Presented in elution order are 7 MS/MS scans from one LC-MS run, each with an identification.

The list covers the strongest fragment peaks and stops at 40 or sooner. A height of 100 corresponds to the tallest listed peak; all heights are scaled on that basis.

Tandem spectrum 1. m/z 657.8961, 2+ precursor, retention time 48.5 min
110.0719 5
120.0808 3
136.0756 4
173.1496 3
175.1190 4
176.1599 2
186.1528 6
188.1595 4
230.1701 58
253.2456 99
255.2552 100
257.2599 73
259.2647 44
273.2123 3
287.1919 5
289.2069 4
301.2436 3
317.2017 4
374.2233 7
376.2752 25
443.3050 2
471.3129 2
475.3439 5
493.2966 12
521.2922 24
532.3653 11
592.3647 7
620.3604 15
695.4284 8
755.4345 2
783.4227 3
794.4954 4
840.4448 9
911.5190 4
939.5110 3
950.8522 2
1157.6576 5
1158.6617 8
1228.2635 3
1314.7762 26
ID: [TMT6plex]-SGFVYGVK[TMT6plex]
Match confidence: 99%
Explained intensity: 39%
Bond coverage: 7 of 7
Source protein: Dihydroorotase, mitochondrial (KIW84_073797, A0A9D4VPV0)
Peaks accounted for: {"376.2752": "y1", "475.3439": "y2", "532.3653": "y3", "695.4284": "y4", "794.4954": "y5", "317.2017": "b1", "374.2233": "b2", "521.2922": "b3", "620.3604": "b4", "783.4227": "b5", "840.4448": "b6", "939.5110": "b7", "289.2069": "a1", "493.2966": "a3", "592.3647": "a4", "911.5190": "a7", "1314.7762": "p", "120.0808": "immonium F", "136.0756": "immonium Y", "230.1701": "whole tag"}

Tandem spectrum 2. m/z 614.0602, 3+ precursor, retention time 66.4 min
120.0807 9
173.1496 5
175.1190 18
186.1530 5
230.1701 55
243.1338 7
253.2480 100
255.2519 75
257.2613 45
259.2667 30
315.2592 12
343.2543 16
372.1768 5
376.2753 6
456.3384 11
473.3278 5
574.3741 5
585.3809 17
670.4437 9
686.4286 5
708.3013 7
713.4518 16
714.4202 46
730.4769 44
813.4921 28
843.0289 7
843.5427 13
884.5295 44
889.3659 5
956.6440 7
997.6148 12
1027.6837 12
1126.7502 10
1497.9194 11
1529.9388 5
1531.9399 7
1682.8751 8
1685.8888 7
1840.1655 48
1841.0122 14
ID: [TMT6plex]-ILEEVALIPTK[TMT6plex]R
Match confidence: 99%
Explained intensity: 53%
Bond coverage: 9 of 11
Peaks accounted for: {"175.1190": "y1", "730.4769": "y4", "956.6440": "y6", "1027.6837": "y7", "1126.7502": "y8", "1497.9194": "y11", "343.2543": "b1", "456.3384": "b2", "585.3809": "b3", "714.4202": "b4", "813.4921": "b5", "884.5295": "b6", "997.6148": "b7", "713.4518": "y4-NH3", "315.2592": "a1", "686.4286": "a4", "1840.1655": "p", "372.1768": "int. LEE", "230.1701": "whole tag"}

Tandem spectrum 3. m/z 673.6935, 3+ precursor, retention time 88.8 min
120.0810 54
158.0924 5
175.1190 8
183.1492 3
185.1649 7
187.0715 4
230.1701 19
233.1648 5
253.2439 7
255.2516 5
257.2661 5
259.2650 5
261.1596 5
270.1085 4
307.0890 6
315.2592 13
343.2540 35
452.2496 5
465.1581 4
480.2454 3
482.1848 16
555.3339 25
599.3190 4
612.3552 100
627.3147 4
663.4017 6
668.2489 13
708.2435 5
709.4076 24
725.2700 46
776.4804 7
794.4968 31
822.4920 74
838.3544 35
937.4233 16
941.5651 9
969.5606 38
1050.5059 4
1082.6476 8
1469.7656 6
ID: [+229.1629]-IPDGPIFLVIGGEGTC[+45.9877]R
Match confidence: 90%
Source protein: Serine protease eda2 (KIW84_042964, A0A9D4XE43)
Peaks accounted for: {"175.1190": "y1", "482.1848": "y4", "668.2489": "y6", "725.2700": "y7", "838.3544": "y8", "937.4233": "y9", "1050.5059": "y10", "343.2540": "b1", "555.3339": "b3", "612.3552": "b4", "709.4076": "b5", "822.4920": "b6", "969.5606": "b7", "1082.6476": "b8", "158.0924": "y1-NH3", "307.0890": "y2-NH3", "465.1581": "y4-NH3", "708.2435": "y7-NH3", "315.2592": "a1", "794.4968": "a6", "941.5651": "a7", "187.0715": "int. GE", "233.1648": "int. IF-CO", "261.1596": "int. IF", "270.1085": "int. PDG", "480.2454": "int. PDGPI", "627.3147": "int. PDGPIF", "120.0810": "immonium F", "230.1701": "whole tag"}

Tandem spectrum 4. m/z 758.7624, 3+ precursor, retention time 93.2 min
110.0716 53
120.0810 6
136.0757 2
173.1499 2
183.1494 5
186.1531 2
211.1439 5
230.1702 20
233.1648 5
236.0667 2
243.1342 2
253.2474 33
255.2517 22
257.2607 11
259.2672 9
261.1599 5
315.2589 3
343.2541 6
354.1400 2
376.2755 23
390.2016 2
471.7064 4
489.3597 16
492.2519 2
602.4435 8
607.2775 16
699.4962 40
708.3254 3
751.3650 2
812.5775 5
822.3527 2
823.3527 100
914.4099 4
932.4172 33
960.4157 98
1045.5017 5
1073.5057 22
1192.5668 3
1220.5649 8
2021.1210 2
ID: [+229.1629]-IC[+45.9877]DTDHLFLELPLLK[+229.1629]
Match confidence: 90%
Source protein: methionine--tRNA ligase (KIW84_073848, A0A9D4ZZL0)
Peaks accounted for: {"376.2755": "y1", "489.3597": "y2", "602.4435": "y3", "699.4962": "y4", "812.5775": "y5", "343.2541": "b1", "492.2519": "b2", "607.2775": "b3", "708.3254": "b4", "823.3527": "b5", "960.4157": "b6", "1220.5649": "b8", "471.7064": "b6-H2O(2+)", "315.2589": "a1", "932.4172": "a6", "1192.5668": "a8", "183.1494": "int. LP-CO", "211.1439": "int. LP", "233.1648": "int. LF-CO", "243.1342": "int. LE", "261.1599": "int. LF", "354.1400": "int. TDH", "390.2016": "int. FLE", "110.0716": "immonium H", "120.0810": "immonium F", "230.1702": "whole tag"}

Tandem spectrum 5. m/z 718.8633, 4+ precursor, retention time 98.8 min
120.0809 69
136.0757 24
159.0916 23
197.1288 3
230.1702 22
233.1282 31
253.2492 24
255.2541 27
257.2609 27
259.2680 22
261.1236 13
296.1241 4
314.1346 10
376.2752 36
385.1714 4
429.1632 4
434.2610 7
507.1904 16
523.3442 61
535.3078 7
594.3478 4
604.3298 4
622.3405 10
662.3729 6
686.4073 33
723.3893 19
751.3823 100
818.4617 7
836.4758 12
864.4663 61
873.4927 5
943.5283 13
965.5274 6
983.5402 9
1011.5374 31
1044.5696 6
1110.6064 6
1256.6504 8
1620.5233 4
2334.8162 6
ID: [TMT6plex]-GFTSELFVPYMDPTDAWYFK[TMT6plex]
Match confidence: 99%
Explained intensity: 82%
Bond coverage: 12 of 19
Source protein: Amine oxidase (KIW84_053182, A0A9D4WPS3)
Peaks accounted for: {"376.2752": "y1", "523.3442": "y2", "686.4073": "y3", "943.5283": "y5", "1256.6504": "y8", "434.2610": "b2", "535.3078": "b3", "622.3405": "b4", "751.3823": "b5", "864.4663": "b6", "1011.5374": "b7", "1110.6064": "b8", "604.3298": "b4-H2O", "594.3478": "a4", "723.3893": "a5", "836.4758": "a6", "983.5402": "a7", "197.1288": "int. VP", "233.1282": "int. PY-CO", "261.1236": "int. PY", "296.1241": "int. DPT-H2O", "314.1346": "int. DPT", "385.1714": "int. PTDA", "429.1632": "int. DPTD", "507.1904": "int. PYMD", "120.0809": "immonium F", "136.0757": "immonium Y", "159.0916": "immonium W", "230.1702": "whole tag"}

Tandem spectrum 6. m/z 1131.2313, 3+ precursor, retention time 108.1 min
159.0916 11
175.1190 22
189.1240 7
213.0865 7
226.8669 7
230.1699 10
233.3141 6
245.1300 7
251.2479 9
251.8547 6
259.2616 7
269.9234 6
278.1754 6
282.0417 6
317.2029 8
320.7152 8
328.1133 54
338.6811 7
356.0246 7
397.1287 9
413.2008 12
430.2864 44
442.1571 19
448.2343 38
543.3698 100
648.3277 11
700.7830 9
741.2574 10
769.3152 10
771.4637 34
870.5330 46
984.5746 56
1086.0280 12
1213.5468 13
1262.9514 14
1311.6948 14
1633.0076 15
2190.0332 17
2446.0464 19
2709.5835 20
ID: [TMT6plex]-SLLPMVNPDDIVFGGWDISNMNLADAMAR
Match confidence: 90%
Explained intensity: 62%
Bond coverage: 8 of 28
Source protein: inositol-3-phosphate synthase (KIW84_052674, A0A9D4WQZ3)
Peaks accounted for: {"175.1190": "y1", "448.2343": "y4", "317.2029": "b1", "430.2864": "b2", "543.3698": "b3", "771.4637": "b5", "870.5330": "b6", "984.5746": "b7", "213.0865": "int. PD", "328.1133": "int. PDD", "442.1571": "int. NPDD", "159.0916": "immonium W", "230.1699": "whole tag"}

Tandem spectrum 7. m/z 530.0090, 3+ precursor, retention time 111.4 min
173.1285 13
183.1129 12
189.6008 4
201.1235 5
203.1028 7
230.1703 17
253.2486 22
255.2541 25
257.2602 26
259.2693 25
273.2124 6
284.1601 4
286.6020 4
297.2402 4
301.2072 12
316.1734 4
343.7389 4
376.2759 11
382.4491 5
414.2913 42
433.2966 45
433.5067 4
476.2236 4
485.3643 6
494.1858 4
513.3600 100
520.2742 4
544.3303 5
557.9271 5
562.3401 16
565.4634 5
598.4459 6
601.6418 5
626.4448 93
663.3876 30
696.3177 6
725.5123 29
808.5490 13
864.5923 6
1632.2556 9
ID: [TMT6plex]-AIVIVTVTEGK[TMT6plex]
Match confidence: 99%
Explained intensity: 71%
Bond coverage: 9 of 10
Peaks accounted for: {"376.2759": "y1", "433.2966": "y2", "562.3401": "y3", "663.3876": "y4", "301.2072": "b1", "414.2913": "b2", "513.3600": "b3", "626.4448": "b4", "725.5123": "b5", "544.3303": "y3-H2O", "808.5490": "b6-H2O", "273.2124": "a1", "485.3643": "a3", "598.4459": "a4", "173.1285": "int. VT-CO", "183.1129": "int. VT-H2O", "201.1235": "int. VT", "230.1703": "whole tag"}

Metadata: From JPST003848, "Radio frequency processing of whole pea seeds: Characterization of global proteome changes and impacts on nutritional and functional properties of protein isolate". The sample was sourced from Lathyrus oleraceus subsp. oleraceus. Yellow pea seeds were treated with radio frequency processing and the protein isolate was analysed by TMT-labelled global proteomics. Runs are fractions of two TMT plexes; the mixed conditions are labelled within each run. The sample: material: seed protein isolate. The proteins were cleaved with trypsin. Instrument = Q Exactive.